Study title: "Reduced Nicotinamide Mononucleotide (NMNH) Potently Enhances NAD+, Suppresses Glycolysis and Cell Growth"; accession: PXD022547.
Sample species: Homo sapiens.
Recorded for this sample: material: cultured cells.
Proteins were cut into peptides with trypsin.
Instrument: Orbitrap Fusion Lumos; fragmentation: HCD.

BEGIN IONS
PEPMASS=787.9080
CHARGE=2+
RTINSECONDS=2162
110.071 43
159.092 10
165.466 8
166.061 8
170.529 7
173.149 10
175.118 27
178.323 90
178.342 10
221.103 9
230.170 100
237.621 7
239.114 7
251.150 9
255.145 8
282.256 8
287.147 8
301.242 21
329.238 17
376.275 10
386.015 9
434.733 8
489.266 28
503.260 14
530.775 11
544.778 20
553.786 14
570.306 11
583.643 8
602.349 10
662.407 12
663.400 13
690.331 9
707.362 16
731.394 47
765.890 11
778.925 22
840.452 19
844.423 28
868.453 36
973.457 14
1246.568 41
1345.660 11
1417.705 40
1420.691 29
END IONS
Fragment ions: y1 +R at 175.12, y4 +TFF at 570.31, y5 +H at 707.36, y6 +H at 844.42, y7 +E at 973.46, y9 +C(+57.02)I at 1246.57, b1 +(+229.16)-V at 329.24, b2 +C(+57.02) at 489.27, b3 +I at 602.35, b4 +E at 731.39, b5 +H at 868.45, b5²⁺ at 434.73, b6²⁺ +H at 503.26, b7²⁺ +T at 553.79, y5-NH3 at 690.33, b7-H2O²⁺ at 544.78, a1 at 301.24, int HT-H2O at 221.10, int HT at 239.11, H immonium at 110.07, cleaved tag at 230.17
Possible peptides:
* (+229.16)-VC(+57.02)IEHHTFFR - 0.99
PTMs: a TMT 6/10/11-plex tag on the N-terminus and carbamidomethylation on C2
Chemical formula: C69[13C]4H108N19[15N]O17S
Calculated mass: 1573.8027 Da
Mass error: -0.8 ppm
Matched intensity: 58%
Cleavages seen: 8 of 9
Protein's organism: Homo sapiens
Observed mass: 1573.801 Da